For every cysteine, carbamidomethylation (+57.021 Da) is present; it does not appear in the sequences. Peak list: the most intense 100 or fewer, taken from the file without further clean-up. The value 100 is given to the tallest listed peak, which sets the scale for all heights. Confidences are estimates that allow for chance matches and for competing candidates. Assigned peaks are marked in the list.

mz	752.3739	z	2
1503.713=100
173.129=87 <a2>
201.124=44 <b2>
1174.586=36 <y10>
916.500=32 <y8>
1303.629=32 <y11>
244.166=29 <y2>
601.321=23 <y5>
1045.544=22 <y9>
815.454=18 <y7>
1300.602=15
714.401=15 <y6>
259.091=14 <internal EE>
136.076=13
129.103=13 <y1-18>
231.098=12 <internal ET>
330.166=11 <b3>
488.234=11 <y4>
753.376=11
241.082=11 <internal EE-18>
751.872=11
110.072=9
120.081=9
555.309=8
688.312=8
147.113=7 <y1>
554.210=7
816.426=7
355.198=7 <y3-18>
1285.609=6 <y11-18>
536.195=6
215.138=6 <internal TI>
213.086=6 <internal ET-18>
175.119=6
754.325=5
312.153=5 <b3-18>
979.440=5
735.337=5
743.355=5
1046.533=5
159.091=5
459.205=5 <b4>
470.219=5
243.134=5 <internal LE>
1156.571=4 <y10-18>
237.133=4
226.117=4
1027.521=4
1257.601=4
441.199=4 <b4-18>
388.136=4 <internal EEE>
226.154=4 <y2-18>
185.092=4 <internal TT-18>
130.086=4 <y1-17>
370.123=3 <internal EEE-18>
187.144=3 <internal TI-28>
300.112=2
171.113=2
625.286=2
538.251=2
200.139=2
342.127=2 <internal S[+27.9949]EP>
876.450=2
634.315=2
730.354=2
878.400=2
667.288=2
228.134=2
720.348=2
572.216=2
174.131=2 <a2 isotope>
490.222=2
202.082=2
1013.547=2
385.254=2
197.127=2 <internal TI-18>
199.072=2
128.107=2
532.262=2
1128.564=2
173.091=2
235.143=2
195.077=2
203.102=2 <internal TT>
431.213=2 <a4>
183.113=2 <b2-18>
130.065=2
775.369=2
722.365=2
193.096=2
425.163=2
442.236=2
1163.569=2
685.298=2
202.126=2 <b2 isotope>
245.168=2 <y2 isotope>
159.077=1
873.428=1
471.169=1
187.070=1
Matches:
* SLEEETTILS[+27.9949]EPK [90%]
Molecular formula: C64H106N14O27; Intensity explained: 60%; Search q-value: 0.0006; Protein match: GB1/RHD3-type G domain-containing protein (SEY1, A0A8S8ZF01)

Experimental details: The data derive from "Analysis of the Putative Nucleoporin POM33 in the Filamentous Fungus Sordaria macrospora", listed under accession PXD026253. Material from Sordaria macrospora was analysed. The study asks which proteins interact with the putative nucleoporin POM33 in Sordaria macrospora, and whether it anchors the STRIPAK complex. TagRFP-T pulldowns from a POM33-TagRFP-T complemented deletion strain were compared with a free TagRFP-T control strain, with three biological replicates in two independent experiments, followed by label-free quantification. Recorded for this sample: material: mycelium; medium: biomalt maize medium (BMM), liquid; time: 3 days growth; extract: anti-TagRFP-T pulldown, in-gel tryptic digest. Proteolysis was carried out with trypsin. Note that the instrument was Q Exactive HF. Peaks come from MaxQuant's processed lists, in which most multiply charged fragments are given as 1+.